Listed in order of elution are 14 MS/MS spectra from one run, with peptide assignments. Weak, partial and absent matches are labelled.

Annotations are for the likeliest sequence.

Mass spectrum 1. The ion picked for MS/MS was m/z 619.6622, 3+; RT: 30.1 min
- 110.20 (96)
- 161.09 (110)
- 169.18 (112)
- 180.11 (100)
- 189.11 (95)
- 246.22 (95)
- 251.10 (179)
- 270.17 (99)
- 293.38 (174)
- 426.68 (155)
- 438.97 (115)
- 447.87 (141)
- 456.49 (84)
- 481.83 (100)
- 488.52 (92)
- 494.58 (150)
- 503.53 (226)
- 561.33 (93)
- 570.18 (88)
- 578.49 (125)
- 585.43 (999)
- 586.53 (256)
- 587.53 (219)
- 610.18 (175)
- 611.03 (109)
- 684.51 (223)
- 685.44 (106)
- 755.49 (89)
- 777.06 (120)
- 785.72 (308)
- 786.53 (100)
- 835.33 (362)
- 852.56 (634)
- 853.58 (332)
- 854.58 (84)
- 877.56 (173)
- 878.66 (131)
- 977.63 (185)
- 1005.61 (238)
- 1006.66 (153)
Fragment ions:
585.43 y(5)
293.38 y(5)^2+
684.51 y(6)
755.49 y(7)
852.56 y(8)
426.68 y(8)^2+
785.72 y(13)^2+
835.33 y(14)^2+
189.11 b(2)
877.56 b(7)
1005.61 b(8)
503.53 b(8)^2+
270.17 b(3)-18
494.58 b(8)-18^2+
578.49 b(10)-18^2+
161.09 a(2)
586.53 y(5) isotope
853.58 y(8) isotope
1006.66 b(8) isotope
Putative IDs:
#1 TSVYR[Methyl]QQQPAVPQGQR (probable)
Backbone bonds with an ion: 7 of 15

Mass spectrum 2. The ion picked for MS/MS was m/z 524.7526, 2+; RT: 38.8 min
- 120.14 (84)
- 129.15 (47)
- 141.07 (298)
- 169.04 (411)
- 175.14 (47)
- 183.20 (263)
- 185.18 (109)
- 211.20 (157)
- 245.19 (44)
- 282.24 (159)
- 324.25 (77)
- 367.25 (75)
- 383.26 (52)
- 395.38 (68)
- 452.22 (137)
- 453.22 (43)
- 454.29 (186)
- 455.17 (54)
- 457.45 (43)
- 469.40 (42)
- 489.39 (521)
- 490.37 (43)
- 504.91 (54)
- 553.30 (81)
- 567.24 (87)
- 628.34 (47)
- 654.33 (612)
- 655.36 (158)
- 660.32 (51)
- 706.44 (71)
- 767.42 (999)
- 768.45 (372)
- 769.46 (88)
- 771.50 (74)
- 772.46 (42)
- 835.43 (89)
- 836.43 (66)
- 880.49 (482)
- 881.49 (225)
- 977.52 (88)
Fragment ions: no assignments
Putative IDs: unknown

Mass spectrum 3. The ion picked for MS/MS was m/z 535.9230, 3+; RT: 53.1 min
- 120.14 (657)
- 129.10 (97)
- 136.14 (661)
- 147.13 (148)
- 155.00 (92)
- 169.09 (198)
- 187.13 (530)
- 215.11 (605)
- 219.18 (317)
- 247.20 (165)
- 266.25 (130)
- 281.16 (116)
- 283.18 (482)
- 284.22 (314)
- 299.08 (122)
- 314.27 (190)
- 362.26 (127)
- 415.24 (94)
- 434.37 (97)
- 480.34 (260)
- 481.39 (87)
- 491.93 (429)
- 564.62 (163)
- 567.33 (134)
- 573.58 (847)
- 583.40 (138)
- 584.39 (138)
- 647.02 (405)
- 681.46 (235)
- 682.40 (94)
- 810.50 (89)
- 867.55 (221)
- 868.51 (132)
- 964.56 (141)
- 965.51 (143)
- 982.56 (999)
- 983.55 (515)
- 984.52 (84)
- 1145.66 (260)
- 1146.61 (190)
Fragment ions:
147.13 y(1)
284.22 y(2)
480.34 y(4)
567.33 y(5)
681.46 y(6)
810.50 y(7)
867.55 y(8)
434.37 y(8)^2+
982.56 y(9)
491.93 y(9)^2+
1145.66 y(10)
573.58 y(10)^2+
647.02 y(11)^2+
215.11 b(2)
314.27 b(3)
129.10 y(1)-18
266.25 y(2)-18
964.56 y(9)-18
965.51 y(9)-17
187.13 a(2)
120.14 imm. F
136.14 imm. Y
481.39 y(4) isotope
682.40 y(6) isotope
868.51 y(8) isotope
983.55 y(9) isotope
1146.61 y(10) isotope
Putative IDs:
#1 VDVFYN[Deamidated]GENSPVHK (probable)
Backbone bonds with an ion: 11 of 13

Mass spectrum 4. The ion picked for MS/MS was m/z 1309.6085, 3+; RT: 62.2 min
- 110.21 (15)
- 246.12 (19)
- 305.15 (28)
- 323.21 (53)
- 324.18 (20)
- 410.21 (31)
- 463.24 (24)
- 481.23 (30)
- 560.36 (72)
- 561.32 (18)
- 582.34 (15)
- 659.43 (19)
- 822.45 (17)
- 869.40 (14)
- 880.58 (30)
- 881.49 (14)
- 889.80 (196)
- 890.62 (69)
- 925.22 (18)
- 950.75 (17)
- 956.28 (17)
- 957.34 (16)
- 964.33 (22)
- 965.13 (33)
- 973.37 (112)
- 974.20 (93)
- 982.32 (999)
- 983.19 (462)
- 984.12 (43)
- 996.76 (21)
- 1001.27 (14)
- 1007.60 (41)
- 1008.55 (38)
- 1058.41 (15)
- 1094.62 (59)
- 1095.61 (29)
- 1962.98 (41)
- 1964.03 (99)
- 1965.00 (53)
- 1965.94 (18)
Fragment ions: no assignments
Putative IDs: unknown

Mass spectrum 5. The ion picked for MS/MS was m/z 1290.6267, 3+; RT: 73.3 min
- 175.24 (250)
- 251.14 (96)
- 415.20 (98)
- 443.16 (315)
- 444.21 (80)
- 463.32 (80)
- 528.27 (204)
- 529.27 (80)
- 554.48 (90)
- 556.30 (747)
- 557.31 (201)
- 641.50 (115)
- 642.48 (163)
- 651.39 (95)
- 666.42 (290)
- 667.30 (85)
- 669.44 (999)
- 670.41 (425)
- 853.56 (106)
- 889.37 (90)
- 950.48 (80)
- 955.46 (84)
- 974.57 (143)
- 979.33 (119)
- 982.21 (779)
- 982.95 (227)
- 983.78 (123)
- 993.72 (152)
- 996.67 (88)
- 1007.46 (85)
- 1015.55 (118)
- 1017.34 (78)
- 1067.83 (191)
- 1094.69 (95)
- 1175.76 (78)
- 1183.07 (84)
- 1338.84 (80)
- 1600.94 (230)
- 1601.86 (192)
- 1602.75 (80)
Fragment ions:
175.24 y(1)
666.42 y(5)
1015.55 y(8)
1600.94 y(30)^2+
1067.83 y(30)^3+
443.16 b(4)
556.30 b(5)
669.44 b(6)
853.56 b(8)
950.48 b(9)
651.39 b(6)-18
415.20 a(4)
528.27 a(5)
641.50 a(6)
444.21 b(4) isotope
557.31 b(5) isotope
667.30 y(5) isotope
670.41 b(6) isotope
Putative IDs:
#1 SFAHLLPSPEPSPEGSYVGQHSQGLGGHYADSYLKR at M+1 (possible)

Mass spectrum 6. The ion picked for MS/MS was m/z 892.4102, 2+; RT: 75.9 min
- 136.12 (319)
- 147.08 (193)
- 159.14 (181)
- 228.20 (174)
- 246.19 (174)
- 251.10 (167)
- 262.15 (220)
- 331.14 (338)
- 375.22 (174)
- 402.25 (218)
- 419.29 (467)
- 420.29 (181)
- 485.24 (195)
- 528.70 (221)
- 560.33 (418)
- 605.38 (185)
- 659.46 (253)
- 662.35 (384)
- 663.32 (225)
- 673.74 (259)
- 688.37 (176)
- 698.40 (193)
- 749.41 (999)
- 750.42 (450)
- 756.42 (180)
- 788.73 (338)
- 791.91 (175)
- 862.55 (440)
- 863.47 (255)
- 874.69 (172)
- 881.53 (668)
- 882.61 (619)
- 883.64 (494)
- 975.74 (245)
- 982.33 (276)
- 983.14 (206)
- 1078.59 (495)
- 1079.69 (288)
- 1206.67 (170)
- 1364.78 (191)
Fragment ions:
147.08 y(1)
419.29 y(4)
605.38 y(5)
662.35 y(6)
749.41 y(7)
862.55 y(8)
975.74 y(9)
1078.59 y(10)
1206.67 y(11)
1364.78 y(13)
262.15 b(3)
331.14 b(4)-18
560.33 b(7)-18
688.37 b(8)-18
402.25 b(5)-18 or y(4)-17
159.14 imm. W
750.42 y(7) isotope
863.47 y(8) isotope
1079.69 y(10) isotope
Putative IDs:
#1 SCASAGTQCLISGWGNTK (probable)

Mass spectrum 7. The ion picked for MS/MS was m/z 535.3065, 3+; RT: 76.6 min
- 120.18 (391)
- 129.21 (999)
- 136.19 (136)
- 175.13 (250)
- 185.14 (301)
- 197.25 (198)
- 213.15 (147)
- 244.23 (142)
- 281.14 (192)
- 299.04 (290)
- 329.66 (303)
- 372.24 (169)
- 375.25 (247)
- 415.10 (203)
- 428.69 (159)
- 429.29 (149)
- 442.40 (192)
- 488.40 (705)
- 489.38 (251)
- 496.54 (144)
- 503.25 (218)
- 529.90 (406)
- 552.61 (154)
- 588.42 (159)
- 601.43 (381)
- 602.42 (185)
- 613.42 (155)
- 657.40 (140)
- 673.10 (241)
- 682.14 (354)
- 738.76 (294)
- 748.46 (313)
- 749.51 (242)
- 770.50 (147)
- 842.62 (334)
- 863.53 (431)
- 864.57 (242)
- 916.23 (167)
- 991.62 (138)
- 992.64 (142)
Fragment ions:
175.13 y(1)
375.25 y(3)
488.40 y(4)
601.43 y(5)
748.46 y(6)
863.53 y(7)
991.62 y(8)
496.54 y(8)^2+
682.14 y(11)^2+
738.76 y(12)^2+
613.42 b(5)
428.69 b(7)^2+
673.10 y(11)-18^2+
120.18 imm. F
489.38 y(4) isotope
602.42 y(5) isotope
864.57 y(7) isotope
Putative IDs:
#1 KIEEIKDFLLT[Formyl]AR (probable)
Backbone bonds with an ion: 9 of 12

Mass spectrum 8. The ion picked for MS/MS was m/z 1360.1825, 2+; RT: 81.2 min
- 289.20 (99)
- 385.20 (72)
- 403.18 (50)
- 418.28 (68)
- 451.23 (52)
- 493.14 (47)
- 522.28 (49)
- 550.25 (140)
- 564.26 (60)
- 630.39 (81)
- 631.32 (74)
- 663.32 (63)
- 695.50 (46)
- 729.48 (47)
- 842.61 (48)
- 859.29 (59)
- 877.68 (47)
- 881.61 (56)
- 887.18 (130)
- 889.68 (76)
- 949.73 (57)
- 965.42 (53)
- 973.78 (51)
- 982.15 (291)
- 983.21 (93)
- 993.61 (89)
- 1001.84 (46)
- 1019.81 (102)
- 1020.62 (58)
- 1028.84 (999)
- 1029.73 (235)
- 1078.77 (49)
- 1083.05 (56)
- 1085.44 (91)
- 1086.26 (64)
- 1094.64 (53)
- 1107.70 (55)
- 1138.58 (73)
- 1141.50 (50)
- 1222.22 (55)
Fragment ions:
289.20 y(3)
418.28 y(4)
630.39 y(6)
729.48 y(7)
842.61 y(8)
1107.70 y(10)
1028.84 y(19)^2+
1085.44 y(20)^2+
403.18 b(4)
550.25 b(5)
663.32 b(6)
385.20 b(4)-18
522.28 a(5)
Putative IDs:
#1 EAVCFIPGEGHTLQ[+0.9840]EHQIVLVEGGR (possible)
#2 EAVCFIPGEGHTLQEHQIVLVEGGR at M+1 (unlikely)
#3 EAVCFIPGEGHTLQEHQ[+0.9840]IVLVEGGR (unlikely)

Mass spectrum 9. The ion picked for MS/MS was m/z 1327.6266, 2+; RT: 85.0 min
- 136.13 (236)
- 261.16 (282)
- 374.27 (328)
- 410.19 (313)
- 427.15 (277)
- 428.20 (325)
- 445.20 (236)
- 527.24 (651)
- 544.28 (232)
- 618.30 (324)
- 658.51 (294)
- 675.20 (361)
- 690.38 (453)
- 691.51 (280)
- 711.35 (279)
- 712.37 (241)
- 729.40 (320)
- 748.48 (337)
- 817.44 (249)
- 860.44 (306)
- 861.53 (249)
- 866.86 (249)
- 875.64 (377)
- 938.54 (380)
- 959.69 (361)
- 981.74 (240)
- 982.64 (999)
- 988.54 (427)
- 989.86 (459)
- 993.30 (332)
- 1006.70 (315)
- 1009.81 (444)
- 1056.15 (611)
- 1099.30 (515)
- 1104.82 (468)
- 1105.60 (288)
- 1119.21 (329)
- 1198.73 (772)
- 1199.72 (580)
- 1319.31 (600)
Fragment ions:
261.16 y(2)
374.27 y(3)
618.30 y(5)
1056.15 y(19)^2+
445.20 b(4)
544.28 b(5)
675.20 b(6)
817.44 b(8)
866.86 y(15)-18^2+
981.74 y(18)-18^2+
427.15 b(4)-18
428.20 b(4)-17
527.24 b(5)-17
658.51 b(6)-17
729.40 b(7)-17 or y(6)-17
Putative IDs:
#1 QSTQVMAASMSAFDPLKN[Deamidated]QDEINK (unlikely)
#2 QSTQVMAASMSAFDPLKNQ[Deamidated]DEINK (unlikely)
#3 QSTQVMAASMSAFDPLKNQDEINK at M+1 (unlikely)

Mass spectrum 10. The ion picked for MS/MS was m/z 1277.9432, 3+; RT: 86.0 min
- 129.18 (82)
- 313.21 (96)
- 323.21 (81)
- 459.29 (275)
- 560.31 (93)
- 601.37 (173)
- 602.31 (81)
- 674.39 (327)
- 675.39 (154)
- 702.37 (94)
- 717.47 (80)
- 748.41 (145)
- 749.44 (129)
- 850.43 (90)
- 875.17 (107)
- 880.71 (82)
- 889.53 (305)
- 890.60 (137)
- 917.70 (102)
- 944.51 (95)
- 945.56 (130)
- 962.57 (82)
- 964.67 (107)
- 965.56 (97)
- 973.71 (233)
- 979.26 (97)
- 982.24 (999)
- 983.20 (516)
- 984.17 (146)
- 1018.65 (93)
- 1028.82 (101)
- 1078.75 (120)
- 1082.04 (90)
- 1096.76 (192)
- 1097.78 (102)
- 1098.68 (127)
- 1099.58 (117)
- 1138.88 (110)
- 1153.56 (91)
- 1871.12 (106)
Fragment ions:
459.29 y(4)
717.47 y(6)
1096.76 y(19)^2+
1028.82 y(27)^3+
1153.56 b(10)
889.53 b(15)^2+
129.18 y(1)-18
945.56 y(8)-18
Putative IDs:
#1 N[Deamidated]GSFWRPPPLNPYLHGMSEEQETEAFVEEPSKK (possible)
#2 NGSFWRPPPLNPYLHGMSEEQETEAFVEEPSKK at M+1 (unlikely)

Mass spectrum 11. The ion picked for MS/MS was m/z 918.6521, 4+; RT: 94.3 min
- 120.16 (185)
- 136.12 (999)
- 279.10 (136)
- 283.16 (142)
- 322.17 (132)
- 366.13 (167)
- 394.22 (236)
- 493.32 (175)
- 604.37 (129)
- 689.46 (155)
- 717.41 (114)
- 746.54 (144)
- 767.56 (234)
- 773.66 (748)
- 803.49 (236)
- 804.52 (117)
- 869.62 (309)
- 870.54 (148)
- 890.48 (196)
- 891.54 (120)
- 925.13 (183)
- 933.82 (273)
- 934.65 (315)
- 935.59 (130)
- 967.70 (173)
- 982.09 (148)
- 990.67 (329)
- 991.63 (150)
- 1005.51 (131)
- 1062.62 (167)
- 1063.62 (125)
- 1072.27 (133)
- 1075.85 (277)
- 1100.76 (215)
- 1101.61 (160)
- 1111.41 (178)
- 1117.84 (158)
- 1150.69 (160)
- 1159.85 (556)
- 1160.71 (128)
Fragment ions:
394.22 y(4)
493.32 y(5)
689.46 y(7)
746.54 y(8)
803.49 y(9)
890.48 y(10)
1005.51 y(11)
1062.62 y(12)
869.62 y(19)^2+
933.82 y(20)^2+
990.67 y(21)^2+
1072.27 y(22)^2+
1100.76 y(23)^2+
322.17 b(3)
604.37 b(6)
717.41 b(7)
1150.69 b(11)
967.70 b(18)^2+
925.13 y(20)-18^2+
120.16 imm. F
136.12 imm. Y
804.52 y(9) isotope
891.54 y(10) isotope
1063.62 y(12) isotope
Putative IDs:
#1 SAYPGQITSNMFCAGYLEGGKDSCQGDSGGPVVCSGK at M+1 (likely)
#2 SAYPGQITSN[+0.9840]MFCAGYLEGGKDSCQGDSGGPVVCSGK (unlikely)

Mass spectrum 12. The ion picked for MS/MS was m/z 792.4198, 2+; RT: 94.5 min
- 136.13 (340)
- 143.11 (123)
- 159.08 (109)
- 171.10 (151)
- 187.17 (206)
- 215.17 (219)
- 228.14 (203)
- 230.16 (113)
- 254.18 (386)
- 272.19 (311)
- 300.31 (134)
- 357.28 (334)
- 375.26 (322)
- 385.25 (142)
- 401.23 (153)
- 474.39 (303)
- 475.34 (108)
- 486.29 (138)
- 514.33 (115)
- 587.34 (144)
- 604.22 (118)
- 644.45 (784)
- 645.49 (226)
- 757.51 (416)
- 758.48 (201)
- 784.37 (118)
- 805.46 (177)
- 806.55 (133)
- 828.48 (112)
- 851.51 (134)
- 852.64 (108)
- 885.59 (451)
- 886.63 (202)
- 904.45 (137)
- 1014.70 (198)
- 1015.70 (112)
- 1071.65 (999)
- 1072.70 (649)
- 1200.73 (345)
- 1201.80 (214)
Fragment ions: no assignments
Putative IDs: unidentified

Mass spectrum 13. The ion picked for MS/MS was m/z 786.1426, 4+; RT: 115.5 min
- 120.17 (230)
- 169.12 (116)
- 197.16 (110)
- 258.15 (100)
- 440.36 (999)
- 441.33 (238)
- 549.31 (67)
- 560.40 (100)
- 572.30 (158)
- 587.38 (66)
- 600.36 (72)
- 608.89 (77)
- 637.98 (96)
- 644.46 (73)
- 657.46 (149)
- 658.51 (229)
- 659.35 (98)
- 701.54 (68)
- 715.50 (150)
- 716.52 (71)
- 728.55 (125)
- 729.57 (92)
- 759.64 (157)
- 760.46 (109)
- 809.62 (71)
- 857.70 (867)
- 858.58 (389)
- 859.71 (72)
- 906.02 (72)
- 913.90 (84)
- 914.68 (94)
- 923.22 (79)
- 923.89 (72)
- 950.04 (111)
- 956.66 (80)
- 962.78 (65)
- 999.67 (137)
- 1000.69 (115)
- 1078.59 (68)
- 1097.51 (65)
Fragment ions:
440.36 y(4)
999.67 y(9)
759.64 y(14)^2+
857.70 y(16)^2+
572.30 y(16)^3+
913.90 y(17)^2+
923.22 y(26)^3+
1097.51 b(11)
549.31 b(11)^2+
258.15 b(3)-18
658.51 b(13)^2+ or b(7)-18
120.17 imm. F
441.33 y(4) isotope
Putative IDs:
#1 GSMVGPFQEAAFALPVSGMDKPVFTDPPVK, carrying a sodium ion in place of a proton (+21.982 Da) at an undetermined site (possible)

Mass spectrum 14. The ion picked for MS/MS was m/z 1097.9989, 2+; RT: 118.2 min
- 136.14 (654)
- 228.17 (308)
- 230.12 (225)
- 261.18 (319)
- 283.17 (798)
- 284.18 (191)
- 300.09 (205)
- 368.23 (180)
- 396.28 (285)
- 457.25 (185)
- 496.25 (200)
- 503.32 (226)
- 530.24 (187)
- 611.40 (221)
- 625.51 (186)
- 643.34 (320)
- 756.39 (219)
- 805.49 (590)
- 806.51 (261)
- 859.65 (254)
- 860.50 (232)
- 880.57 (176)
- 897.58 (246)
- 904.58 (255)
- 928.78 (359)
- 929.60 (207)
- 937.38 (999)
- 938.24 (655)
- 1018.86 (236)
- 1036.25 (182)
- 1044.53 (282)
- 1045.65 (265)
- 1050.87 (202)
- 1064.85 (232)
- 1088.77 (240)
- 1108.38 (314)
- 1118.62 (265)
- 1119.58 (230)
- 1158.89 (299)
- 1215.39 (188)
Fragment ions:
261.18 y(3)
503.32 y(5)
897.58 y(9)
1044.53 y(10)
937.38 y(18)^2+
1018.86 y(19)^2+
1088.77 parent-18^2+
136.14 imm. Y
Putative IDs:
#1 SAYPGQITSNMFCAGYLEGGK at M+1 (unlikely)
#2 SAYPGQITSN[+0.9840]MFCAGYLEGGK (unlikely)

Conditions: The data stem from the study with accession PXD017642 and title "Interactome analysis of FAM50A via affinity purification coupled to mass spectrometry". Sample source (organism): Homo sapiens. Protease used: trypsin. The mass spectrometer used was Orbitrap Fusion, with HCD as the fragmentation method. Low-resolution MS/MS; allow 0.5 m/z on fragment masses.